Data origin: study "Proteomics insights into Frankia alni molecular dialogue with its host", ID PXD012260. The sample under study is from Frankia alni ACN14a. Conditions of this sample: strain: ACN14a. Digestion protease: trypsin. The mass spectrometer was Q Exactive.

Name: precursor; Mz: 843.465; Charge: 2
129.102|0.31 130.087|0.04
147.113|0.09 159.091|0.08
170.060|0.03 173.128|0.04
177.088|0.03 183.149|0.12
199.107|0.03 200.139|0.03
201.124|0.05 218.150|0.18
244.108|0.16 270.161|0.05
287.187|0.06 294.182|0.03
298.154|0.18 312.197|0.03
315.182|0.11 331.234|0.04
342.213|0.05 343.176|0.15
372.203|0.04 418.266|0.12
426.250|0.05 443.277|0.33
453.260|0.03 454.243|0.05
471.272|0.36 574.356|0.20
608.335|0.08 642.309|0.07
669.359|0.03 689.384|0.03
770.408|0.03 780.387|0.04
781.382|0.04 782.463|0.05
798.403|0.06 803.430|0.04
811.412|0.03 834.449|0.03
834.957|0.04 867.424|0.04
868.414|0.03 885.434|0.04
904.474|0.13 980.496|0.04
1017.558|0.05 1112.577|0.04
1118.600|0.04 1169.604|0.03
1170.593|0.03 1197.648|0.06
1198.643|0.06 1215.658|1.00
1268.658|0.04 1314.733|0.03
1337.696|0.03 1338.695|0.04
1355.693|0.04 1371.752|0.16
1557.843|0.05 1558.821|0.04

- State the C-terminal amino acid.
  K (lysine).

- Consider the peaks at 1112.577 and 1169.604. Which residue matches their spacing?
  The interval measures 57.027 and matches glycine (G), residue mass 57.021.

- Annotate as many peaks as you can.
  y1 +K: 147.11
y2 +A: 218.15
y3 +I: 331.23
y4 +S: 418.27
y6 +GV: 574.36
y7 +D: 689.38
y8 +N: 803.43
y9 +T: 904.47
y10 +I: 1017.56
y11 +T: 1118.60
y12 +P: 1215.66
y12++: 608.34
y13 +V: 1314.73
y14 +G: 1371.75
y15 +W: 1557.84
b2 +KW: 315.18
b3 +G: 372.20
b4 +V: 471.27
b7 +PTI: 782.46
b10 +TND: 1112.58
b11 +G: 1169.60
b12 +V: 1268.66
b13 +S: 1355.69
b15++ +IA: 770.41
y1-H2O: 129.10
y1-NH3: 130.09
y2-H2O: 200.14
y2-NH3: 201.12
y12-H2O: 1197.65
y12-NH3: 1198.64
b2-NH3: 298.15
b4-H2O: 453.26
b4-NH3: 454.24
b13-H2O: 1337.70
a2: 287.19
a4: 443.28
p-H2O++: 834.45
p-NH3++: 834.96
internal PT: 199.11
internal WG: 244.11
internal WGV: 343.18
internal PTITND: 642.31
imm W: 159.09
b13-H2O iso1: 1338.70

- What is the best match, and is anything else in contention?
  KWGVPTITNDGVSIAK [very strong, 99%]

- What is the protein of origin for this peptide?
  Chaperonin GroEL 4 (groEL4, Q0RB64), residues 42 to 57; it is shared, with other genes numbering 1.